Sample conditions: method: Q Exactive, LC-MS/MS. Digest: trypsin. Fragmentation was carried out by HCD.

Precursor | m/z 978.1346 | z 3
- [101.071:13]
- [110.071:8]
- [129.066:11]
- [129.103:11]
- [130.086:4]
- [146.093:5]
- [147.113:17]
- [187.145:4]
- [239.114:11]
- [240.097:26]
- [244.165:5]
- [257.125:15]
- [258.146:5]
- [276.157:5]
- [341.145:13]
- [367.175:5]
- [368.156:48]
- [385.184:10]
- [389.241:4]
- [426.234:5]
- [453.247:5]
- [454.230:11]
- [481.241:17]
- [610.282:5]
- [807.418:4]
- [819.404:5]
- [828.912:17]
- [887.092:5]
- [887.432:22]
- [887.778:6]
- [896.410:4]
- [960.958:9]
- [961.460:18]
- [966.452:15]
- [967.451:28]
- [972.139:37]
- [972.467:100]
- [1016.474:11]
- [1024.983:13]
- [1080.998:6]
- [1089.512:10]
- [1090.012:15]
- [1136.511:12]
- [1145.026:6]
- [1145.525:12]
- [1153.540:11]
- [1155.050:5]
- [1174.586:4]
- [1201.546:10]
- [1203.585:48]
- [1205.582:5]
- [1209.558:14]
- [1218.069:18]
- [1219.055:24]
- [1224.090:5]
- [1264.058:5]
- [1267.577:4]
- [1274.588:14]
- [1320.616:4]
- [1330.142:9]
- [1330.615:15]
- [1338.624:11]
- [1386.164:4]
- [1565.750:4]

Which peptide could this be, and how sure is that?
QQQLEQEQFHAFEEMIRNQELEK
Posterior probability: 0.99
Runners-up: none

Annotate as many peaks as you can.
- a1, 101.071
- immonium H, 110.071
- y1-18, 129.103
- y1-17, 130.086
- y1, 147.113
- b2-18, 239.114
- b2-17, 240.097
- b2, 257.125
- y2-18, 258.146
- y2, 276.157
- b3-18, 367.175
- b3-17, 368.156
- b3, 385.184
- y3, 389.241
- b4-17, 481.241
- b5-17, 610.282
- y14^2, 887.432
- y15^2, 960.958
- y15^2 isotope, 961.460
- parent-18^3, 972.139
- parent-17^3, 972.467
- y16-17^2, 1016.474
- y16^2, 1024.983
- y17-17^2, 1080.998
- y17^2, 1089.512
- y17^2 isotope, 1090.012
- y18-17^2, 1145.026
- y18-17^2 isotope, 1145.525
- y18^2, 1153.540
- y19-17^2, 1209.558
- y19^2, 1218.069
- b20-17^2, 1264.058
- y20^2, 1274.588
- b21-17^2, 1320.616
- y21-17^2, 1330.142
- y21^2, 1338.624
- y12, 1565.750

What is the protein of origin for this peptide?
STAM-binding protein (STAMBP, O95630), residues 154 to 176.

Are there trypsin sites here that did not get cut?
The chain stayed uncut after R17, which makes 1.

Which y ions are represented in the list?
y1, y2, y3, y12, y14, y15, y16, y17, y18, y19, y20 and y21.